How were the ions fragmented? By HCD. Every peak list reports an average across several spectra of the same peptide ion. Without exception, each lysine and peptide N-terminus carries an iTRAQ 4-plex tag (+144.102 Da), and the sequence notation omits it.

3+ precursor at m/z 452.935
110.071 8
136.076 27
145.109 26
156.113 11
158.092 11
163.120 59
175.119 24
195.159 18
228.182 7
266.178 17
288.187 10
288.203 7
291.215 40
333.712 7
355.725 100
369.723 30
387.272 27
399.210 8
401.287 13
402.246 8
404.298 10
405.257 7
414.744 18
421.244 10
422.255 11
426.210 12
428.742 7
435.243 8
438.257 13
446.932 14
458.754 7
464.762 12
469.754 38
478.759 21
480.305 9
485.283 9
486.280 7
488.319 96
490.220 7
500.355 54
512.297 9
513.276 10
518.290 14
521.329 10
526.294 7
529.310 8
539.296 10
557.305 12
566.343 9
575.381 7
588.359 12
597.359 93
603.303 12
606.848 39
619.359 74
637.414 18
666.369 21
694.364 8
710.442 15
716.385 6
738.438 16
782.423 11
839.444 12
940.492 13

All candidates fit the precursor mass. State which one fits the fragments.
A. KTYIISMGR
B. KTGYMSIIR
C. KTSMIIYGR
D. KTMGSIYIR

KTGYMSIIR (B).

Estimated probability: 0.99
Fragment ions:
y4	488.319
y5	619.359
b6-H2O 2+	469.754
b4 2+	369.723
imm. Y	136.076
cleaved tag	145.109
y1	175.119
b6 2+	478.759
b4	738.438
a4	710.442
prec-H2O 3+	446.932
y3	401.287
y8	940.492
y7	839.444
y1-NH3	158.092
y6	782.423
b5 2+	435.243
b3	575.381
b7-H2O 2+	526.294
y2	288.203